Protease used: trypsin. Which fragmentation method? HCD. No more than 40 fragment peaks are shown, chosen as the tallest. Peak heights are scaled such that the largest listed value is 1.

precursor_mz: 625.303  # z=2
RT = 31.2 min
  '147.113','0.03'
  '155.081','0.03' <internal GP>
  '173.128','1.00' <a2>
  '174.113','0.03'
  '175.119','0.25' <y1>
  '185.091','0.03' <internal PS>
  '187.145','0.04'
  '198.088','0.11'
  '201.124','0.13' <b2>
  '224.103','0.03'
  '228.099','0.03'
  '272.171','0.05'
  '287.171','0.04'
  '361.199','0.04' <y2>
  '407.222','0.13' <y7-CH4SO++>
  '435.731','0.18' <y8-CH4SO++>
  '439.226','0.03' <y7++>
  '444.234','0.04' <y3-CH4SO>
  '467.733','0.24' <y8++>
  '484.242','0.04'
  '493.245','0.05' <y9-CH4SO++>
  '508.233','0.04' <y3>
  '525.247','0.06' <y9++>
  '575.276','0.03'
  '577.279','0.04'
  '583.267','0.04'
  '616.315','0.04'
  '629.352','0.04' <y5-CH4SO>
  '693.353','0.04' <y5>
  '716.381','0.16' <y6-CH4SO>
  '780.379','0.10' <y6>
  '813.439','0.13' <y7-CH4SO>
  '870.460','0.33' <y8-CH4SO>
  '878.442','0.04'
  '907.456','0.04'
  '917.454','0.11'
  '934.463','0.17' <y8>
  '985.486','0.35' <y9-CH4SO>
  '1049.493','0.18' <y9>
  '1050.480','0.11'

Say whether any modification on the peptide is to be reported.
Reportable modification: yes; oxidation on M9.

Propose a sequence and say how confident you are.
1. TVDGPSGKM[+15.9949]WR, very high

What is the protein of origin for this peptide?
Glyceraldehyde-3-phosphate dehydrogenase (GAPDH, F6YV40), residues 216 to 226 (shared; other genes: 2).

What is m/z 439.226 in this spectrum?
m/z 439.226 represents y7++, namely the last 7 residues (PSGKMWR), charge 2+.

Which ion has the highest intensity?
That's a2 at m/z 173.128, in other words the first 2 residues (TV), charge 1+, minus CO.